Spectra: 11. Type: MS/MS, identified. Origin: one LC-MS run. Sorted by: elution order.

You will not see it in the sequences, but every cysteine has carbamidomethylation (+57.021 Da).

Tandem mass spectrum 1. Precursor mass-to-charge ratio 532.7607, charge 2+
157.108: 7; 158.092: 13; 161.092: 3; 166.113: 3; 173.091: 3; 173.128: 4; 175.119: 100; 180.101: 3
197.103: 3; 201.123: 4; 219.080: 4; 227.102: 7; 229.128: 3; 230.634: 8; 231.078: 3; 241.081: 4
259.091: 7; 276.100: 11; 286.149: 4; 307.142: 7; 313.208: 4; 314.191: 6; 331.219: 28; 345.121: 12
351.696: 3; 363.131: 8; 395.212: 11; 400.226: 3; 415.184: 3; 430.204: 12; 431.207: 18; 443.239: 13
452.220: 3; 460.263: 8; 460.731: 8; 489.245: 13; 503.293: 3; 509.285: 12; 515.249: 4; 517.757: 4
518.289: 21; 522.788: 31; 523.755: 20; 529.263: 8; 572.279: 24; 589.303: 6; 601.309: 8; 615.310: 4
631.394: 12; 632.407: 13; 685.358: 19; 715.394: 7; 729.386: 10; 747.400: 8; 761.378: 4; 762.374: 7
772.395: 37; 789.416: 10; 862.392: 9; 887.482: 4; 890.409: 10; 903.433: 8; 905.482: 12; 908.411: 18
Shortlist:
1. SGMSLEERR, 99%
Elemental formula: C41H73N15O16S
Precursor error: -1.1 ppm
Protein match: Uncharacterized protein (SPO2723, Q5LPX3)
Residues: 291-299
Species: Ruegeria pomeroyi
Labelled peaks:
m/z 175.119: y1
m/z 331.219: y2
m/z 460.263: y3
m/z 589.303: y4
m/z 351.696: y5++
m/z 789.416: y6
m/z 395.212: y6++
m/z 460.731: y7++
m/z 489.245: y8++
m/z 276.100: b3
m/z 363.131: b4
m/z 890.409: b8
m/z 157.108: y1-H2O
m/z 158.092: y1-NH3
m/z 313.208: y2-H2O
m/z 314.191: y2-NH3
m/z 443.239: y3-NH3
m/z 572.279: y4-NH3
m/z 286.149: y4-H2O++
m/z 685.358: y5-NH3
m/z 772.395: y6-NH3
m/z 903.433: y7-NH3
m/z 452.220: y7-NH3++
m/z 345.121: b4-H2O
m/z 523.755: p-H2O++
m/z 173.128: SL-CO internal
m/z 201.123: SL internal
m/z 219.080: MS internal
m/z 241.081: EE-H2O internal
m/z 259.091: EE internal

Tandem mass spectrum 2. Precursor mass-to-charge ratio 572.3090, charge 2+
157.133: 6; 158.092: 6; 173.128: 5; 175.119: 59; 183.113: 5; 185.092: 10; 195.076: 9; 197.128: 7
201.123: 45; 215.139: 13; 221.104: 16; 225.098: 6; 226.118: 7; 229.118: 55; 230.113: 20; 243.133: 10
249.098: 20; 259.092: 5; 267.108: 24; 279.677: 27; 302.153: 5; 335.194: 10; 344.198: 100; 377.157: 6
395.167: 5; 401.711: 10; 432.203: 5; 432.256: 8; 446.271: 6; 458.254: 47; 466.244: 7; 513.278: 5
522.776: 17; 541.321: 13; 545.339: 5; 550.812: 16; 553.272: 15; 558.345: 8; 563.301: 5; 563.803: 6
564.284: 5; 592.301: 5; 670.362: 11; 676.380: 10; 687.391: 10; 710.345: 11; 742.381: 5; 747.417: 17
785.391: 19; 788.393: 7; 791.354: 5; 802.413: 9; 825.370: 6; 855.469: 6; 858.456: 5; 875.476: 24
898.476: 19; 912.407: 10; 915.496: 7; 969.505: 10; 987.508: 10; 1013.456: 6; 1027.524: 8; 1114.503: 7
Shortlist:
1. VELDEGAVRR, 99%
Elemental formula: C47H82N16O17
Precursor error: -0.8 ppm
Protein match: PpiC domain-containing protein (SPO2145, Q5LRI3)
Residues: 243-252
Species: Ruegeria pomeroyi
Labelled peaks:
m/z 175.119: y1
m/z 558.345: y5
m/z 279.677: y5++
m/z 687.391: y6
m/z 344.198: y6++
m/z 802.413: y7
m/z 401.711: y7++
m/z 915.496: y8
m/z 458.254: y8++
m/z 522.776: y9++
m/z 229.118: b2
m/z 969.505: b9
m/z 158.092: y1-NH3
m/z 541.321: y5-NH3
m/z 670.362: y6-NH3
m/z 335.194: y6-H2O++
m/z 785.391: y7-NH3
m/z 898.476: y8-NH3
m/z 1027.524: y9-NH3
m/z 201.123: a2
m/z 563.301: p-H2O++
m/z 563.803: p-NH3++
m/z 215.139: EL-CO internal
m/z 243.133: EL internal
Probably co-isolated: EHQAMVSALR (2+, m/z 571.29): b2 267.108, b3 395.167, y4 446.271, y5 545.339, y6 676.380, y7 747.417, y8 875.476

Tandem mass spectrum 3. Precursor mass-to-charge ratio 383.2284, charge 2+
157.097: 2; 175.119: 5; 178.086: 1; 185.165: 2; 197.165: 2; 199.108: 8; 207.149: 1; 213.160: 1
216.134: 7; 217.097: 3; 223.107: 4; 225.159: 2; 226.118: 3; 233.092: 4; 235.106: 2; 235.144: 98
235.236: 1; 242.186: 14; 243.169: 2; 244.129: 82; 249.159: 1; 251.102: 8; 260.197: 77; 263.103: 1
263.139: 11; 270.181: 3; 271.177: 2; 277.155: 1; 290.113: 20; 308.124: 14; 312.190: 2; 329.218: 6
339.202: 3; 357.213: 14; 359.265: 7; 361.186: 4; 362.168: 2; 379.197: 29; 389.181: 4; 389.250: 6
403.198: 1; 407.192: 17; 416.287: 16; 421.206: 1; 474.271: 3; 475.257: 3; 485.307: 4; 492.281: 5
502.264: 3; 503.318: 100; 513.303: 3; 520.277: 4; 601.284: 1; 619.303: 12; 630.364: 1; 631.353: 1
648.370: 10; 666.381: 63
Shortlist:
1. VYSGVLK, 99%
Elemental formula: C36H60N8O10
Precursor error: -1.3 ppm
Protein match: Elongation factor G (fusA, Q5LMR4)
Residues: 344-350
Species: Ruegeria pomeroyi
Labelled peaks:
m/z 260.197: y2
m/z 359.265: y3
m/z 416.287: y4
m/z 503.318: y5
m/z 666.381: y6
m/z 263.139: b2
m/z 407.192: b4
m/z 242.186: y2-H2O
m/z 243.169: y2-NH3
m/z 485.307: y5-H2O
m/z 648.370: y6-H2O
m/z 389.181: b4-H2O
m/z 235.144: a2
m/z 379.197: a4
m/z 157.097: GV internal
m/z 185.165: VL-CO internal
m/z 213.160: VL internal
m/z 223.107: YS-CO internal
m/z 226.118: SGV-H2O internal
m/z 233.092: YS-H2O internal
m/z 244.129: SGV internal
m/z 251.102: YS internal
m/z 270.181: GVL internal
m/z 290.113: YSG-H2O internal
m/z 308.124: YSG internal
m/z 357.213: SGVL internal

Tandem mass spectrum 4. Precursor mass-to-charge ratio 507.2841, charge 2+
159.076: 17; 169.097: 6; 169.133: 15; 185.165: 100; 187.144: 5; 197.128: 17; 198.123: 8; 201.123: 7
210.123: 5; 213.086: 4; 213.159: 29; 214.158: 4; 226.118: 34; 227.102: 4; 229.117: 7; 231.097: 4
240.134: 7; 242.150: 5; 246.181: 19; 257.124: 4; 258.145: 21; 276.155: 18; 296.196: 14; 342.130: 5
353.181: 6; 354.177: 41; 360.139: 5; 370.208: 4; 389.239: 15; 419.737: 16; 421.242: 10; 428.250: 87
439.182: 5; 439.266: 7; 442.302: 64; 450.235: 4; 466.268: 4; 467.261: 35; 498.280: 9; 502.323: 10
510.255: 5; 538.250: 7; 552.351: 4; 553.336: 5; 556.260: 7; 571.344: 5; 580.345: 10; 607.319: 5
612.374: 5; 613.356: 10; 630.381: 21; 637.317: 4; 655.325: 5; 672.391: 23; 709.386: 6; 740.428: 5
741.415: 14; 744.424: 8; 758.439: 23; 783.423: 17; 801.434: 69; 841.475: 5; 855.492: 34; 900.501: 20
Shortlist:
1. GTPQQIIEK, 99%
Elemental formula: C44H76N12O15
Precursor error: -1.6 ppm
Protein match: DUF4167 domain-containing protein (SPO2459, Q5LQM9)
Residues: 63-71
Species: Ruegeria pomeroyi
Labelled peaks:
m/z 276.155: y2
m/z 389.239: y3
m/z 502.323: y4
m/z 630.381: y5
m/z 758.439: y6
m/z 855.492: y7
m/z 428.250: y7++
m/z 159.076: b2
m/z 258.145: y2-H2O
m/z 612.374: y5-H2O
m/z 613.356: y5-NH3
m/z 740.428: y6-H2O
m/z 741.415: y6-NH3
m/z 419.737: y7-NH3++
m/z 607.319: b6-H2O
m/z 498.280: p-H2O++
m/z 354.177: PQQ internal
m/z 370.208: QQI internal
m/z 467.261: PQQI internal
m/z 580.345: PQQII internal
m/z 709.386: PQQIIE internal
Probably co-isolated: IVETEPVVK (2+, m/z 507.30): b2 213.159, y2 246.181, y4 442.302, y5 571.344, y6 672.391, y7 801.434, y8 900.501

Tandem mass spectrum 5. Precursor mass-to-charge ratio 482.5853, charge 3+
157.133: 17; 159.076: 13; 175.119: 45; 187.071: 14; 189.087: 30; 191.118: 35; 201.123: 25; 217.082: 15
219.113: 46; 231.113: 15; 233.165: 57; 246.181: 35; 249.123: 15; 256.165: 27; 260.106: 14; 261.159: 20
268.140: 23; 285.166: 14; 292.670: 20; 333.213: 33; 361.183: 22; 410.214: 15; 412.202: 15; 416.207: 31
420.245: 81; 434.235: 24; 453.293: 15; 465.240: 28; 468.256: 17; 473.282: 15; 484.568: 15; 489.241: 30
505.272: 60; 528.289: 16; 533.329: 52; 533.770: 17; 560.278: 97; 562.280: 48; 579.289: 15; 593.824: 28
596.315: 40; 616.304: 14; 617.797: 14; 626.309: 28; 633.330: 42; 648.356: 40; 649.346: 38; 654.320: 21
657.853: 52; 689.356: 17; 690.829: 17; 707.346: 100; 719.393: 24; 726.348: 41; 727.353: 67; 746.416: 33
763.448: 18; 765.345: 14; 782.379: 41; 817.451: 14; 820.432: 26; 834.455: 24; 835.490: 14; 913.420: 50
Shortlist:
1. MQRPVDADISSVK, 99%
Elemental formula: C60H104N18O21S
Precursor error: -0.2 ppm
Protein match: AMP-binding enzyme (SPO3003, Q5LP47)
Residues: 327-339
Species: Ruegeria pomeroyi
Labelled peaks:
m/z 246.181: y2
m/z 333.213: y3
m/z 420.245: y4
m/z 533.329: y5
m/z 648.356: y6
m/z 719.393: y7
m/z 593.824: y11++
m/z 657.853: y12++
m/z 260.106: b2
m/z 416.207: b3
m/z 727.353: b6
m/z 913.420: b8
m/z 649.346: y12-NH3++
m/z 468.256: RPVD internal

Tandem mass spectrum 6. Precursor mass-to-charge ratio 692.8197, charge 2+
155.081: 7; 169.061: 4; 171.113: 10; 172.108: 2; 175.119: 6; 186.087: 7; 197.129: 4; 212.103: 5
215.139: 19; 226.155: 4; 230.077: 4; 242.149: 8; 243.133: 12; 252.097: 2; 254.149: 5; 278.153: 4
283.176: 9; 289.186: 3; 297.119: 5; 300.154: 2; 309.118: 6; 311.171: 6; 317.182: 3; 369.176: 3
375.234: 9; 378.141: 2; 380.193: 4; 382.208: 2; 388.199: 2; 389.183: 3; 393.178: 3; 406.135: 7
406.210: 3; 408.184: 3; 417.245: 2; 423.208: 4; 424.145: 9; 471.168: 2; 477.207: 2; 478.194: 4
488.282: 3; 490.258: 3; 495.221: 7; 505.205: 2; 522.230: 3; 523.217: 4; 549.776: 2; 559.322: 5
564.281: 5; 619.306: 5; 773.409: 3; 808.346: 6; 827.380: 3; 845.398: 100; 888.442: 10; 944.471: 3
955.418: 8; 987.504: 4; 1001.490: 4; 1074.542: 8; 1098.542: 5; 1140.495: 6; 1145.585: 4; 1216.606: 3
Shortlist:
1. DNGPGVPEEDLSR, 99%
Elemental formula: C56H89N17O24
Precursor error: -1.3 ppm
Protein match: histidine kinase (SPO1623, Q5LSZ1)
Residues: 390-402
Species: Ruegeria pomeroyi
Labelled peaks:
m/z 175.119: y1
m/z 375.234: y3
m/z 490.258: y4
m/z 619.306: y5
m/z 845.398: y7
m/z 423.208: y7++
m/z 944.471: y8
m/z 1001.490: y9
m/z 1098.542: y10
m/z 549.776: y10++
m/z 230.077: b2
m/z 827.380: y7-H2O
m/z 424.145: b5-NH3
m/z 522.230: b6-H2O
m/z 523.217: b6-NH3
m/z 155.081: GP internal
m/z 197.129: VP internal
m/z 212.103: GPG internal
m/z 254.149: PGV internal
m/z 311.171: GPGV internal
Probably co-isolated: LEGQFDESAQMK (2+, m/z 691.82): b2 243.133, y2 278.153, b3 300.154, y3 406.210, y5 564.281, y7 808.346, y8 955.418, y10 1140.495

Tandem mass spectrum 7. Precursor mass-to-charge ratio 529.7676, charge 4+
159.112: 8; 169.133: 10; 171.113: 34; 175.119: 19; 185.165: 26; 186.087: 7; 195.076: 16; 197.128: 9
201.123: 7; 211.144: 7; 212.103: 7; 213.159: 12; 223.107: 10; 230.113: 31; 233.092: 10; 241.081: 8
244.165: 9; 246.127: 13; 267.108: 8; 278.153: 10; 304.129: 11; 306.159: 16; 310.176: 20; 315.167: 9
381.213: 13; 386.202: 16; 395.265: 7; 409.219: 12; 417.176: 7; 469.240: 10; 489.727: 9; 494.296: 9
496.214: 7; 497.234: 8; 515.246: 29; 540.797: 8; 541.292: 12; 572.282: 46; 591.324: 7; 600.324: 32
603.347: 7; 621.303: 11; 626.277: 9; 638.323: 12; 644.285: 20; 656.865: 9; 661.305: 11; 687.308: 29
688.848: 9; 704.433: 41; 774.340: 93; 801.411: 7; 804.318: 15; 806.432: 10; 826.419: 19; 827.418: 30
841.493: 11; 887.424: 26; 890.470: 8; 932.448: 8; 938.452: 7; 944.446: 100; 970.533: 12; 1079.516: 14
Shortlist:
1. KADAEECLTQEHPLLAYK, 90%
Elemental formula: C92H146N24O31S
Precursor error: +5.0 ppm
Protein match: Cytochrome c domain-containing protein (SPOA0039, Q5LLJ8)
Residues: 504-521
Species: Ruegeria pomeroyi
Labelled peaks:
m/z 310.176: y2
m/z 381.213: y3
m/z 494.296: y4
m/z 704.433: y6
m/z 841.493: y7
m/z 970.533: y8
m/z 600.324: y10++
m/z 656.865: y11++
m/z 315.167: b3
m/z 386.202: b4
m/z 515.246: b5
m/z 644.285: b6
m/z 804.318: b7
m/z 540.797: y9-H2O++
m/z 541.292: y9-NH3++
m/z 591.324: y10-H2O++
m/z 497.234: b5-H2O
m/z 626.277: b6-H2O
m/z 395.265: PLLA internal
m/z 496.214: TQEH internal

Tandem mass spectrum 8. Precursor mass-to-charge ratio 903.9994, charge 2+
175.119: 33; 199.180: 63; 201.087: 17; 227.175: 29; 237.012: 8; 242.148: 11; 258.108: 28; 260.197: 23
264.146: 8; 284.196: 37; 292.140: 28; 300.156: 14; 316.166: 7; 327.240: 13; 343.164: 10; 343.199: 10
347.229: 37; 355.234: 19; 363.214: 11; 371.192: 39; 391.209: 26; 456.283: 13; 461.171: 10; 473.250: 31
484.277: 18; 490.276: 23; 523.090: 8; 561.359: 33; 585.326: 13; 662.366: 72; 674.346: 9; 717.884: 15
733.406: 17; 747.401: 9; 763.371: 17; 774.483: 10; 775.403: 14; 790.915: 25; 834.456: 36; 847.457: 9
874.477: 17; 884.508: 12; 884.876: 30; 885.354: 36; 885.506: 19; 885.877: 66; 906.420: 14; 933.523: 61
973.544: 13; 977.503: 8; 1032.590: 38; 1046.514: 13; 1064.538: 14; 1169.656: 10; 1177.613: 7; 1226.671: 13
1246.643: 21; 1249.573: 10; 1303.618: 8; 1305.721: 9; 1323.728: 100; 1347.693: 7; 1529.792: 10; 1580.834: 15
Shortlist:
1. LIGAEPGHVVTGDTLSIK, 99%
Elemental formula: C80H135N21O26
Precursor error: -2.5 ppm
Protein match: Kynureninase (kynU, Q5LPM4)
Residues: 75-92
Species: Ruegeria pomeroyi
Labelled peaks:
m/z 260.197: y2
m/z 347.229: y3
m/z 561.359: y5
m/z 733.406: y7
m/z 834.456: y8
m/z 933.523: y9
m/z 1032.590: y10
m/z 1169.656: y11
m/z 585.326: y11++
m/z 1226.671: y12
m/z 1323.728: y13
m/z 662.366: y13++
m/z 1580.834: y16
m/z 790.915: y16++
m/z 847.457: y17++
m/z 227.175: b2
m/z 284.196: b3
m/z 355.234: b4
m/z 484.277: b5
m/z 775.403: b8
m/z 874.477: b9
m/z 973.544: b10
m/z 1246.643: b13
m/z 1347.693: b14
m/z 674.346: b14++
m/z 1305.721: y13-H2O
m/z 717.884: y14-H2O++
m/z 1529.792: b16-H2O
m/z 199.180: a2
m/z 327.240: a4
m/z 456.283: a5
m/z 201.087: AE internal
m/z 242.148: IGA internal
m/z 258.108: GAE internal
m/z 292.140: PGH internal
m/z 371.192: IGAE internal
m/z 391.209: PGHV internal
m/z 490.276: PGHVV internal

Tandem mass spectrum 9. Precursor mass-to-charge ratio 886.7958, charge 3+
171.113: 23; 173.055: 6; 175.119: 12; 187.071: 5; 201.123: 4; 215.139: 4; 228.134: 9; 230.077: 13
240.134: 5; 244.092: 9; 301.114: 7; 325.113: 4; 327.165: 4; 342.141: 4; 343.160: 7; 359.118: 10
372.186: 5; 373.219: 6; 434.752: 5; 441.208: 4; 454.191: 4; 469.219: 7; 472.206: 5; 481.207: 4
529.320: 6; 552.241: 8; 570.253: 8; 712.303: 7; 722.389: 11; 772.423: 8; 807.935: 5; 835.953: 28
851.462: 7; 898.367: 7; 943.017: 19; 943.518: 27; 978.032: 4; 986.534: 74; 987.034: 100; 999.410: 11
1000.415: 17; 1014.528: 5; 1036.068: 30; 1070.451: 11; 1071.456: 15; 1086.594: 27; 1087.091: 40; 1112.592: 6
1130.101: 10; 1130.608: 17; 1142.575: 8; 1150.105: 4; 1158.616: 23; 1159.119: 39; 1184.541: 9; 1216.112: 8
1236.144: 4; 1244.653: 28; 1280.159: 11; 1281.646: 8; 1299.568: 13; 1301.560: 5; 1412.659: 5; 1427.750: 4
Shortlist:
1. VAGDGSTVSLTGAVGGQGIYPIERPTR, 99%
Elemental formula: C114H188N34O39
Precursor error: -4.4 ppm
Protein match: Polysaccharide biosynthesis/export protein (SPO1756, Q5LSL1)
Residues: 163-189
Species: Ruegeria pomeroyi
Labelled peaks:
m/z 175.119: y1
m/z 373.219: y3
m/z 529.320: y4
m/z 434.752: y7++
m/z 722.389: y13++
m/z 835.953: y16++
m/z 943.017: y18++
m/z 986.534: y19++
m/z 1036.068: y20++
m/z 1086.594: y21++
m/z 1130.101: y22++
m/z 1158.616: y23++
m/z 1244.653: y25++
m/z 1280.159: y26++
m/z 171.113: b2
m/z 228.134: b3
m/z 343.160: b4
m/z 1014.528: y8-NH3
m/z 1150.105: y23-NH3++
m/z 570.253: b7-H2O
m/z 173.055: GD internal
m/z 201.123: TV internal
m/z 215.139: LT internal
m/z 230.077: GDG internal
m/z 244.092: AGD internal
m/z 301.114: AGDG internal
m/z 943.518: y18++ iso1
m/z 987.034: y19++ iso1
m/z 1087.091: y21++ iso1
m/z 1130.608: y22++ iso1
m/z 1159.119: y23++ iso1

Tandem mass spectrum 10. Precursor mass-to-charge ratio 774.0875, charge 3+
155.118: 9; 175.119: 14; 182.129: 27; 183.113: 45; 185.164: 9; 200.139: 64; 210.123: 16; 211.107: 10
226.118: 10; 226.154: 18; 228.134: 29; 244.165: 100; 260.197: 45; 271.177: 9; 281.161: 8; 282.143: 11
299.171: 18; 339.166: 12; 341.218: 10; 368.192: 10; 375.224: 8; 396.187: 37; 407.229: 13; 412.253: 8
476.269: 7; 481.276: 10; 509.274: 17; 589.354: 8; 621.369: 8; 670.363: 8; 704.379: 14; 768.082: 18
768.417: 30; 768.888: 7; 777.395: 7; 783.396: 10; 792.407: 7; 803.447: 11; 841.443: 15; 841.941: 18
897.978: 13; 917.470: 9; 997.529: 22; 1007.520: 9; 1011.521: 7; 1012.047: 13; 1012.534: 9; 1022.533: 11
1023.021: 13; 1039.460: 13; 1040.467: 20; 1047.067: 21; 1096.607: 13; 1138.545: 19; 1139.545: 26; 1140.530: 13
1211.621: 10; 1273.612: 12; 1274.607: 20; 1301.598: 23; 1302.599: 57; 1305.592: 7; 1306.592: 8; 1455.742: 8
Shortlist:
1. QVAGGLLVQDKDVGHVDLTDLK, 99%
Elemental formula: C101H170N28O34
Precursor error: -1.2 ppm
Protein match: Bifunctional purine biosynthesis protein PurH (purH, Q5LN38)
Residues: 374-395
Species: Ruegeria pomeroyi
Labelled peaks:
m/z 260.197: y2
m/z 375.224: y3
m/z 476.269: y4
m/z 589.354: y5
m/z 704.379: y6
m/z 803.447: y7
m/z 997.529: y9
m/z 1096.607: y10
m/z 1211.621: y11
m/z 670.363: y12++
m/z 841.443: y15++
m/z 897.978: y16++
m/z 1047.067: y20++
m/z 228.134: b2
m/z 299.171: b3
m/z 783.396: y14-NH3++
m/z 210.123: b2-H2O
m/z 211.107: b2-NH3
m/z 281.161: b3-H2O
m/z 282.143: b3-NH3
m/z 339.166: b4-NH3
m/z 396.187: b5-NH3
m/z 509.274: b6-NH3
m/z 621.369: b7-H2O
m/z 200.139: a2
m/z 271.177: a3
m/z 768.082: p-H2O+++
m/z 768.417: p-NH3+++
m/z 341.218: LVQ internal
m/z 841.941: y15++ iso1

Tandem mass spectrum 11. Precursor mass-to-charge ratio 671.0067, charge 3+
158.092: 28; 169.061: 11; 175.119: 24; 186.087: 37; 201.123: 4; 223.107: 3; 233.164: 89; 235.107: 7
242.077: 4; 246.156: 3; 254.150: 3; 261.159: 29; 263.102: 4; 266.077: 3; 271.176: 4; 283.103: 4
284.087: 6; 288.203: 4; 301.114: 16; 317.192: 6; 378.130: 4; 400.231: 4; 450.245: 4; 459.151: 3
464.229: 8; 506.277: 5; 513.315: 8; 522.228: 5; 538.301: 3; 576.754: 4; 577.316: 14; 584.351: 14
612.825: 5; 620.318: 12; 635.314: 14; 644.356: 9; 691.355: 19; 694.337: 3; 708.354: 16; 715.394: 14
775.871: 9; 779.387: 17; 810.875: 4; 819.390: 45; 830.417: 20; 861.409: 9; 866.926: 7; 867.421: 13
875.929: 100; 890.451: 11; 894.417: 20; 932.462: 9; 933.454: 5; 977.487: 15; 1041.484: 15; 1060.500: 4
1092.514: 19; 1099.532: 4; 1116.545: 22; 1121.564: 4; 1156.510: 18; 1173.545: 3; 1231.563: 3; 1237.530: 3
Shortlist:
1. FILSYRDPEAQANSMIR, 99%
Elemental formula: C88H139N25O27S
Precursor error: -0.5 ppm
Protein match: Sulfotransferase family protein (SPO2648, Q5LQ48)
Residues: 108-124
Species: Ruegeria pomeroyi
Labelled peaks:
m/z 175.119: y1
m/z 288.203: y2
m/z 506.277: y4
m/z 620.318: y5
m/z 691.355: y6
m/z 890.451: y8
m/z 1116.545: y10
m/z 1231.563: y11
m/z 694.337: y12++
m/z 775.871: y13++
m/z 819.390: y14++
m/z 875.929: y15++
m/z 261.159: b2
m/z 1121.564: b9
m/z 158.092: y1-NH3
m/z 271.176: y2-NH3
m/z 810.875: y14-NH3++
m/z 866.926: y15-H2O++
m/z 867.421: y15-NH3++
m/z 233.164: a2
m/z 186.087: AN internal
m/z 201.123: LS internal
m/z 522.228: SYRD internal

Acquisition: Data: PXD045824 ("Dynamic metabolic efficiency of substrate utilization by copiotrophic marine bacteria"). Species in the dataset: Alteromonas macleodii and Ruegeria pomeroyi DSS-3. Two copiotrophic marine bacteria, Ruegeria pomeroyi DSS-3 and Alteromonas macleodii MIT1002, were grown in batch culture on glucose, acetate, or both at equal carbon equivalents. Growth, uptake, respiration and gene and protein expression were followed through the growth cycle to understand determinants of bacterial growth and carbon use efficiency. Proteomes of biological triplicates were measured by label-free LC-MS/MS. Sample conditions: strain: DSS-3; material: cells; medium: acetate. The proteins underwent trypsin digestion. Mass spectrometer used: Orbitrap Fusion.